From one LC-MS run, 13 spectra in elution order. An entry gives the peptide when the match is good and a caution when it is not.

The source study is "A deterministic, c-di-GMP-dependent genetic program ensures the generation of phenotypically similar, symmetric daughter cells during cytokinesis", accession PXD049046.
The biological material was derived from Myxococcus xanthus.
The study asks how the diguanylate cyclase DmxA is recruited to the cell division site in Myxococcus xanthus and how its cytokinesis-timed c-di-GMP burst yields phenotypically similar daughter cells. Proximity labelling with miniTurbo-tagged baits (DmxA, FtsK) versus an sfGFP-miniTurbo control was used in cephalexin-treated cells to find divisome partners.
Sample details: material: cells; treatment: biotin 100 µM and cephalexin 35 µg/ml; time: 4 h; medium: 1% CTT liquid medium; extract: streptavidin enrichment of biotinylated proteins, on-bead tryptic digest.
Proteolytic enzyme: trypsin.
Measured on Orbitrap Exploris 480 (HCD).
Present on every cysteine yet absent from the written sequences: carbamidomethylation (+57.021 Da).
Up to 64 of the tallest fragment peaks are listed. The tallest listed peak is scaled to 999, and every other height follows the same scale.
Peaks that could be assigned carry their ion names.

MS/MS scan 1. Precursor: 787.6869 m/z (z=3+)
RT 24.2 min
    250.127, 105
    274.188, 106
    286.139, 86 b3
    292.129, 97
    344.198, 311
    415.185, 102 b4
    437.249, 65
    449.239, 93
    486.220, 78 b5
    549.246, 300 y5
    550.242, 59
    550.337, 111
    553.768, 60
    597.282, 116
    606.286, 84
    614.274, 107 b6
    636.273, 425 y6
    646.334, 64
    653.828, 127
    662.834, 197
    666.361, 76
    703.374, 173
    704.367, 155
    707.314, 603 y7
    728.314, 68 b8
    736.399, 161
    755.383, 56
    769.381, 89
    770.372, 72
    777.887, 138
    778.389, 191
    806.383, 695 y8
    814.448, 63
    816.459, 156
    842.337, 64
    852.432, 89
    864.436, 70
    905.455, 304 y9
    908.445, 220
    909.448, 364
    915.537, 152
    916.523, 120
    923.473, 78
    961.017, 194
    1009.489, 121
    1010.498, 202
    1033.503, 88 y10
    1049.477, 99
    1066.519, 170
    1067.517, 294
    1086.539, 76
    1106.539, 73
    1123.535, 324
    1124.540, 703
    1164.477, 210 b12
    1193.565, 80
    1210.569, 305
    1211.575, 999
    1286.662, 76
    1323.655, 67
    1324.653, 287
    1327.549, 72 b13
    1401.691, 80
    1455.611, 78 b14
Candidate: DLGEAQGGTGYDYQVVASGMADR selected as M+1 [confident]

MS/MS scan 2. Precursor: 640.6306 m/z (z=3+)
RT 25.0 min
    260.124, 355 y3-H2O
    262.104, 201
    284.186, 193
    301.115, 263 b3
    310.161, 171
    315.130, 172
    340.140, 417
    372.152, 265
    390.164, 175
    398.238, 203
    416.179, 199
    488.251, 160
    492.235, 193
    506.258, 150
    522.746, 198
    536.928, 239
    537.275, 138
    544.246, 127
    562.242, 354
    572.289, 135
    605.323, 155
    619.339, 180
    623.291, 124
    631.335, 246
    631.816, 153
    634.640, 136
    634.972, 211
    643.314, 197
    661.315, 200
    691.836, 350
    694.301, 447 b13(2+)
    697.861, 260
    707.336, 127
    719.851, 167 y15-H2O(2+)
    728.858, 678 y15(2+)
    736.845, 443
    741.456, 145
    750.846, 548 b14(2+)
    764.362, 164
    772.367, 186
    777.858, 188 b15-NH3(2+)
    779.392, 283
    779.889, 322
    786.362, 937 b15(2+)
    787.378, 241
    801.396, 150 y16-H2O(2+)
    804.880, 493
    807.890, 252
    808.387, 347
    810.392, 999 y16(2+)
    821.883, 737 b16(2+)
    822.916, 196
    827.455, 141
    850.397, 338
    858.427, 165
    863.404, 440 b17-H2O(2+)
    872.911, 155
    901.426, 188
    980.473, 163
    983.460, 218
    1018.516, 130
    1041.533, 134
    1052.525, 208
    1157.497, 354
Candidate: DGQYGLIEPHAPAIAATGT with a calcium ion in place of two protons (+37.947 Da); the site is not settled [possible]

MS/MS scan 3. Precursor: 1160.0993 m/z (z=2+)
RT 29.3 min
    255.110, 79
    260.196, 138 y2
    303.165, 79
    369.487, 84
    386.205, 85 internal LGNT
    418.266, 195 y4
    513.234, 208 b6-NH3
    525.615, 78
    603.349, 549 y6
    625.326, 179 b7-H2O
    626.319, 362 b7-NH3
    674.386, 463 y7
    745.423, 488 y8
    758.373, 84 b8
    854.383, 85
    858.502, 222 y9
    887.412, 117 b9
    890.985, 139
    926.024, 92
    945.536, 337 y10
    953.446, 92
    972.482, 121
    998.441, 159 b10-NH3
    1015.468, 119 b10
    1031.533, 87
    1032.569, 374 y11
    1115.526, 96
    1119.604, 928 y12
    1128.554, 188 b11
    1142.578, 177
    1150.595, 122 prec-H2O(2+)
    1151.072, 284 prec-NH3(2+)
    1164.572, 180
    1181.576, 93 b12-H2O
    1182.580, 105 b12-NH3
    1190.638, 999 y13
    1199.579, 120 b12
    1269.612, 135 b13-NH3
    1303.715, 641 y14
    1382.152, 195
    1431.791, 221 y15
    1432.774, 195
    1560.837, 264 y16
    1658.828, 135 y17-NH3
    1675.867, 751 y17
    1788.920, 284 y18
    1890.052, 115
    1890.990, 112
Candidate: GSLGNTIDEQLASSSLAAGQSALK selected as M+1 [confident]

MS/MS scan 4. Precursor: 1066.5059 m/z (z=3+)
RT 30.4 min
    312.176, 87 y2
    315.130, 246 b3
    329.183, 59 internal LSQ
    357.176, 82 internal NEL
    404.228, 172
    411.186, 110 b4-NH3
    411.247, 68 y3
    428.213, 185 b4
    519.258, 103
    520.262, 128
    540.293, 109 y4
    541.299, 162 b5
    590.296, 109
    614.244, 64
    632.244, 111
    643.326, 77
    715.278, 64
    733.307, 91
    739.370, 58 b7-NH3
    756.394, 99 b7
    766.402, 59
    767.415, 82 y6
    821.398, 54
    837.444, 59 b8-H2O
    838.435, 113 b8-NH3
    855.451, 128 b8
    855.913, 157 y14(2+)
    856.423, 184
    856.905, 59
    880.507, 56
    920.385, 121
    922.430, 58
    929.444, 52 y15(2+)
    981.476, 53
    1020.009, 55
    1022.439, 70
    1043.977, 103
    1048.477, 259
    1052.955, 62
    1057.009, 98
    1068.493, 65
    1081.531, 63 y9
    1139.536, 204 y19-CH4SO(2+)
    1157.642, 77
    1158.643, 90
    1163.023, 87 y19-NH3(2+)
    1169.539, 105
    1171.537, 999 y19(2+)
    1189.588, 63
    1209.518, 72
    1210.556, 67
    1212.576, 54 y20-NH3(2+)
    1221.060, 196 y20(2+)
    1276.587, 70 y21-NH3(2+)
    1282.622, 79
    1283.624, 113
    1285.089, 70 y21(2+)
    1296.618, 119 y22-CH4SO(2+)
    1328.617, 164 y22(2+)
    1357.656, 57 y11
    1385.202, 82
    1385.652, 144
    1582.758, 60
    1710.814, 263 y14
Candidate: ANELLSQVPNSWM(ox)PQQFENEANIEVHR selected as M+1 [probable] or ANELLSQVPNSW(ox)MPQQFENEANIEVHR selected as M+1 [unlikely]
The doubt is over which residue is modified.

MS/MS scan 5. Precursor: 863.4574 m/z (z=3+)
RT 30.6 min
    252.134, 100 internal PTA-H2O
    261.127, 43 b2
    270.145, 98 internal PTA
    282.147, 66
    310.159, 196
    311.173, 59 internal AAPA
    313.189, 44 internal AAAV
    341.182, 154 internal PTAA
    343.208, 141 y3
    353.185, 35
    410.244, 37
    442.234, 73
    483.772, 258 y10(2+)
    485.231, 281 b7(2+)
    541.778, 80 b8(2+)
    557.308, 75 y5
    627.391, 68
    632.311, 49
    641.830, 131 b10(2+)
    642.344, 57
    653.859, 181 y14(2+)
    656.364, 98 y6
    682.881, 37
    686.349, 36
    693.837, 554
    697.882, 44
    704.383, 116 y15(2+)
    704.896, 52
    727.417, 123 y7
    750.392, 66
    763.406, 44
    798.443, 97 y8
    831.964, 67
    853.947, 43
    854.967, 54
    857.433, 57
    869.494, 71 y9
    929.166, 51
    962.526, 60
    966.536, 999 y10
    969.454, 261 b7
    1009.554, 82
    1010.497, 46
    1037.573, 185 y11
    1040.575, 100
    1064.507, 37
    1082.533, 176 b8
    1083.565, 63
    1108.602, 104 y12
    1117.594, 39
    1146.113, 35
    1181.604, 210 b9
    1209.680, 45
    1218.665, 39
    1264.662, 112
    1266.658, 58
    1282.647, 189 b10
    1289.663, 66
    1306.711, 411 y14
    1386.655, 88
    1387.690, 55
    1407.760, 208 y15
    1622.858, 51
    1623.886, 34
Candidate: LM(ox)EGPAK(bio)LVTPTAAPAAAVVDAPR [probable]

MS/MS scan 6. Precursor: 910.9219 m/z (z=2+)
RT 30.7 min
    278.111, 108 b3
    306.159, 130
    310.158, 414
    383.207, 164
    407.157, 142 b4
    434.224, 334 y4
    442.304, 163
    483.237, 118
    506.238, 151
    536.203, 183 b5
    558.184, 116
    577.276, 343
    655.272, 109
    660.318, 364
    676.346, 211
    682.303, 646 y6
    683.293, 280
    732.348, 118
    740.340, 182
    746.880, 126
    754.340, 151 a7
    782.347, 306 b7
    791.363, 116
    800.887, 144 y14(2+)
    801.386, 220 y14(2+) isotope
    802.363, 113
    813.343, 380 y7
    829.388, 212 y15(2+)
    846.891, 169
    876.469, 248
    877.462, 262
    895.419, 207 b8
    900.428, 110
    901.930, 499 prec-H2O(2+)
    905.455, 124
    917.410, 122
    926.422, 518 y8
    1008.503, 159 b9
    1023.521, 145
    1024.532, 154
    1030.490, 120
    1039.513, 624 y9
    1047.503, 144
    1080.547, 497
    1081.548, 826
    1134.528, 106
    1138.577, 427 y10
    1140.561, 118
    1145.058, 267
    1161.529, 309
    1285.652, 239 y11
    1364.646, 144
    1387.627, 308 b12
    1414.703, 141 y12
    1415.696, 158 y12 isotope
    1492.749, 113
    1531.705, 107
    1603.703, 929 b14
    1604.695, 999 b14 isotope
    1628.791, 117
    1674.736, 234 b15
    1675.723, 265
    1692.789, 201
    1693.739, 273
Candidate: YGGEEFVIIMPETDAK plus a sodium ion in place of a proton (+21.982 Da), site not determined [probable]

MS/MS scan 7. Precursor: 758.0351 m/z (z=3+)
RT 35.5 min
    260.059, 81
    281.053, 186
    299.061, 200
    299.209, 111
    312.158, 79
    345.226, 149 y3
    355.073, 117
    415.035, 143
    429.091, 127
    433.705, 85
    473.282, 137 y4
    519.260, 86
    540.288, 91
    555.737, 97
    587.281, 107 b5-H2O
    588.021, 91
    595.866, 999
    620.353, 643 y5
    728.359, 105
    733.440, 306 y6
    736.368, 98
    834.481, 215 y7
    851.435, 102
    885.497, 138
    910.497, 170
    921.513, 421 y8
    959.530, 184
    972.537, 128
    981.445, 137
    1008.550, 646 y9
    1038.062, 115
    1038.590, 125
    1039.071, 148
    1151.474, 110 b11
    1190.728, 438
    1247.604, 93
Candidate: QDLTFMEN(deam)GGGLSSTLFQVAR [probable]

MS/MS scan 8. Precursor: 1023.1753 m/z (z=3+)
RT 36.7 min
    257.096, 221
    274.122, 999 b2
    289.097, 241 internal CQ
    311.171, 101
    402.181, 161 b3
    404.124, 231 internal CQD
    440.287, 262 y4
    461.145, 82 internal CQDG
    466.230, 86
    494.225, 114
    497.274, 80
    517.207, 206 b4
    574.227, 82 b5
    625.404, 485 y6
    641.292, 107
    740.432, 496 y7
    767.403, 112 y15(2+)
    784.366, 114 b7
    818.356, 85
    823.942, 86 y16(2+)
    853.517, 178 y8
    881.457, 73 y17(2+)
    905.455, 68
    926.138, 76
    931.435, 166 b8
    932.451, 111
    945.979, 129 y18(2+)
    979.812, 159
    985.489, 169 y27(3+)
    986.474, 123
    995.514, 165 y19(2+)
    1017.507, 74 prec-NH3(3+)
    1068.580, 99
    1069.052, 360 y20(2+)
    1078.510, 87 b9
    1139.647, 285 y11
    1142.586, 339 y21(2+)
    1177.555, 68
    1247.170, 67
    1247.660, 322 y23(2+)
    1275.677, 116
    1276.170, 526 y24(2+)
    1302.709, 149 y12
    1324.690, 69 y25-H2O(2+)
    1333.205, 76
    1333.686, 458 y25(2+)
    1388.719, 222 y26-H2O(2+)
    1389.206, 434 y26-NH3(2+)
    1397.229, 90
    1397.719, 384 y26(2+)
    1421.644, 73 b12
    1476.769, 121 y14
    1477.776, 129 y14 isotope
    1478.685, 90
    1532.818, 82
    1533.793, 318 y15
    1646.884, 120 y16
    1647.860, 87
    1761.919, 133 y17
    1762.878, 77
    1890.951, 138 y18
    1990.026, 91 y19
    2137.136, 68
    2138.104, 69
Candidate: ICQDGPLFFVEDLGSSYGTQIN(deam)GKPVPK [confident]

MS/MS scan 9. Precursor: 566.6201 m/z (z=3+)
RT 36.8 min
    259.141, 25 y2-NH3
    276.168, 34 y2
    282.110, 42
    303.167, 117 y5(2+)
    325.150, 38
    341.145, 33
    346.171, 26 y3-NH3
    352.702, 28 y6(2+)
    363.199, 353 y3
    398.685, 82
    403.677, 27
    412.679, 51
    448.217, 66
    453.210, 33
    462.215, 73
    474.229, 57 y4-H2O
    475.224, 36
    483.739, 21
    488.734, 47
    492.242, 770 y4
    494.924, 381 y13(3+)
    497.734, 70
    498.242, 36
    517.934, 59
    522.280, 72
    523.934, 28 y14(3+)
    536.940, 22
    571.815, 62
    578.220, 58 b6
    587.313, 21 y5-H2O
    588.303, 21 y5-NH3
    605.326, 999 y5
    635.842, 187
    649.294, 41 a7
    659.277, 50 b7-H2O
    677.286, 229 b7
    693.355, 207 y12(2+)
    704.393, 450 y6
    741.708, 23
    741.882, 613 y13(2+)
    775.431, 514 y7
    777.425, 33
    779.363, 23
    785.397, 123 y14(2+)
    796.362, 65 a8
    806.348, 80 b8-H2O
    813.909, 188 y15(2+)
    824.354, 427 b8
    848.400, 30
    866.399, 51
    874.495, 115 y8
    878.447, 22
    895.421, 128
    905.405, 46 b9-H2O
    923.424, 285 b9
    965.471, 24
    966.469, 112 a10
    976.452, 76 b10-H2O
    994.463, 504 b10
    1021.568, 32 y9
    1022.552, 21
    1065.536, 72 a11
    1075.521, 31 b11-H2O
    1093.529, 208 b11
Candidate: AGSPDQVFVAVLESTR with a sodium ion in place of a proton (+21.982 Da) (unlocalised) [probable]

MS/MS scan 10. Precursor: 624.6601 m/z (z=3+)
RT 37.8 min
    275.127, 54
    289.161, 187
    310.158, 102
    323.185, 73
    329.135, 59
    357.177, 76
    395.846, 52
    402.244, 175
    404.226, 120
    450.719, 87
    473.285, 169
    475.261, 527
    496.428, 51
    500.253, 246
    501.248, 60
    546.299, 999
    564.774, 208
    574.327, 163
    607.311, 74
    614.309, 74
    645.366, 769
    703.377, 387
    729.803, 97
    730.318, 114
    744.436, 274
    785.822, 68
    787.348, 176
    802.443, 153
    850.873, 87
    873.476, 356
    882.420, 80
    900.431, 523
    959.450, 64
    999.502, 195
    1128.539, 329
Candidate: unidentified

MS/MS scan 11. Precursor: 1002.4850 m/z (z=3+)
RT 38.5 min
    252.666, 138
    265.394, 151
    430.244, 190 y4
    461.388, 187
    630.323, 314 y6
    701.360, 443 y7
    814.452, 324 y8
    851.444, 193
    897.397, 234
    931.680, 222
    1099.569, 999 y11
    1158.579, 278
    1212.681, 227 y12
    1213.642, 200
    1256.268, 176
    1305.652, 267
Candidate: EM(ox)PEVDHFLGTSAYAQIGDLLAAEASPR selected as M+1 [possible]

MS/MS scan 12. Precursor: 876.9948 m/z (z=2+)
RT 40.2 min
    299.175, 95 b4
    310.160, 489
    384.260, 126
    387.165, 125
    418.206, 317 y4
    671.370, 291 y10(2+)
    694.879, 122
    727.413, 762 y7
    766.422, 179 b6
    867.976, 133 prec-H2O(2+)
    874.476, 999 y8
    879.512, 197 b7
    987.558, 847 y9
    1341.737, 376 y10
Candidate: GLGALK(bio)IFPLVAGDR [possible]

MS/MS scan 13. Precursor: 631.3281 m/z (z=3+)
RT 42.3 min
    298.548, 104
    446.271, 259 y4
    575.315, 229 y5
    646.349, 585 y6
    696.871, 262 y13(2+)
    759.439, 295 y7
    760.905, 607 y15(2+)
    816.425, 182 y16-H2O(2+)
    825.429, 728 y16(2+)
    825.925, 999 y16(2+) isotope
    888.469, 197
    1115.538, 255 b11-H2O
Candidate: EIEGAVQAALEIAETGLR, carrying a sodium ion in place of a proton (+21.982 Da) at an undetermined site [possible]